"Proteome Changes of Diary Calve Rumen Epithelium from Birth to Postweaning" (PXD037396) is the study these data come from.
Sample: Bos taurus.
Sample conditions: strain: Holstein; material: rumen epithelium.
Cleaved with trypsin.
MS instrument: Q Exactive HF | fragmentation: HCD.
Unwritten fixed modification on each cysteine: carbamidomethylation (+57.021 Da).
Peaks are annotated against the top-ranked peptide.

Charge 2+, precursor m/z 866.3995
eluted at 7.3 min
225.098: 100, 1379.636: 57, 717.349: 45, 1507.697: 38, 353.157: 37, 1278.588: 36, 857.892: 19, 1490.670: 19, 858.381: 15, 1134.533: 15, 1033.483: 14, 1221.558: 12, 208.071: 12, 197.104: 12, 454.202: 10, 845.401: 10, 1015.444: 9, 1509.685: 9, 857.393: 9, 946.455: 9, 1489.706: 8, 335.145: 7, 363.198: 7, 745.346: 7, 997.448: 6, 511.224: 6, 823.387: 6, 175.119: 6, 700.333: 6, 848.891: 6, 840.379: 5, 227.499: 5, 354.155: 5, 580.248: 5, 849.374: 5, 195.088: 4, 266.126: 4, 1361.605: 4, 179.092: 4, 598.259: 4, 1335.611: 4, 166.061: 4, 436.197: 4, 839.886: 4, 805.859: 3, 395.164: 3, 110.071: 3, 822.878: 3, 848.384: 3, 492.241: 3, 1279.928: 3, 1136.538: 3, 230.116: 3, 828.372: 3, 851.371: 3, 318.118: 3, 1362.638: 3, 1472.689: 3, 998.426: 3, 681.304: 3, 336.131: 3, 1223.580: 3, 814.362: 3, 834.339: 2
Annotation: 175.119: y1 +R, 363.198: y3 +ST, 492.241: y4 +E, 717.349: y6 +PQ, 845.401: y7 +Q, 946.455: y8 +T, 1033.483: y9 +S, 1134.533: y10 +T, 1221.558: y11 +S, 1278.588: y12 +G, 1379.636: y13 +T, 1507.697: y14 +Q, 822.878: y15++ +H, 225.098: b2 +SH, 353.157: b3 +Q, 454.202: b4 +T, 511.224: b5 +G, 598.259: b6 +S, 1015.444: b10, 700.333: y6-NH3, 828.372: y7-NH3, 1361.605: y13-H2O, 1489.706: y14-H2O, 1490.670: y14-NH3, 745.346: y14-H2O++, 814.362: y15-NH3++, 335.145: b3-H2O, 336.131: b3-NH3, 436.197: b4-H2O, 580.248: b6-H2O, 681.304: b7-H2O, 998.426: b10-NH3, 197.104: a2, 857.393: precursor-H2O++, 857.892: precursor-NH3++, 266.126: internal HQ, 110.071: Imm-H
Best match: SHQTGSTSTQPQESTR
Confidence in the match: near certain, 99%
Lower-ranked matches: nothing close
Mods: none; Elemental formula: C67H110N24O30; Theoretical neutral mass: 1730.7820 Da; Precursor error: +1.4 ppm; Explained intensity: 81%; Cleavages seen: 13 of 15; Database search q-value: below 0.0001; Source protein: Cornulin (CRNN, A0A3Q1M0A1); Observed mass: 1730.784 Da; Order not shown by the fragments: P11-Q12, S14-T15